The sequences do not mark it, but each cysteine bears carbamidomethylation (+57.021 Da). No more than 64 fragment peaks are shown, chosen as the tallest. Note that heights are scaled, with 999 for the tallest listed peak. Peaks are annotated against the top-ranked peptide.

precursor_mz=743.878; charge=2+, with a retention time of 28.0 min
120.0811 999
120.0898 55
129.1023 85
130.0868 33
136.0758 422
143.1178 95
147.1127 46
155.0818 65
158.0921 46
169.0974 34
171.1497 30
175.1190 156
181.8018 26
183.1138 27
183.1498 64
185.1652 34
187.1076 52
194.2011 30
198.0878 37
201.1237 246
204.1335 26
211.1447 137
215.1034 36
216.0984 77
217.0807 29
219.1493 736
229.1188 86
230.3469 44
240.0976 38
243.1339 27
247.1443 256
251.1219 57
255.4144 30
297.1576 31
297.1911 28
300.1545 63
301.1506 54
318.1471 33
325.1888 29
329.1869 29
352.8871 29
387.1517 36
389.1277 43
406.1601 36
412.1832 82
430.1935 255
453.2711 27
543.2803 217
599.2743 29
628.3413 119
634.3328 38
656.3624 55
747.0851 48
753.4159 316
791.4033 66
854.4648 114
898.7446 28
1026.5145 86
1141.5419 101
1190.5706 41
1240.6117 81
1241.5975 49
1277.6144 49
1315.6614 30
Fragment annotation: 147.1127 = y1 +K | 204.1335 = y2 +G | 301.1506 = y3 +N(-17.03) | 430.1935 = y4 +E | 543.2803 = y5 +I | 656.3624 = y6 +L | 753.4159 = y7 +P | 854.4648 = y8 +T | 1026.5145 = y10 +GD | 1141.5419 = y11 +D | 1240.6117 = y12 +V | 247.1443 = b2 +FV | 129.1023 = y1-H2O | 130.0868 = y1-NH3 | 187.1076 = y2-NH3 | 412.1832 = y4-H2O | 219.1493 = a2 | 183.1498 = int. PL-CO | 211.1447 = int. PL | 215.1034 = int. VD | 217.0807 = int. DT | 243.1339 = int. IE | 387.1517 = int. VDGD | 453.2711 = int. PLIE | 120.0811 = immonium F
Best candidate: FVVDGDTPLIEN(-17.03)GK (fair, 65%); else anything else (speculative, 35%)

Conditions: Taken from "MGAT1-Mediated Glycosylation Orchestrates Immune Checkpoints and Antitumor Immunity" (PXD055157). The sample originates from Homo sapiens. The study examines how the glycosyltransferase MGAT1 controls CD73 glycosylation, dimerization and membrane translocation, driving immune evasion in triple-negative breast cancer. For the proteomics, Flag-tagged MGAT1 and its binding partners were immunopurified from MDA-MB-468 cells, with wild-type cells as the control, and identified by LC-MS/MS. Peptides were produced with trypsin as the protease. Instrument and fragmentation method: Q Exactive Plus, HCD.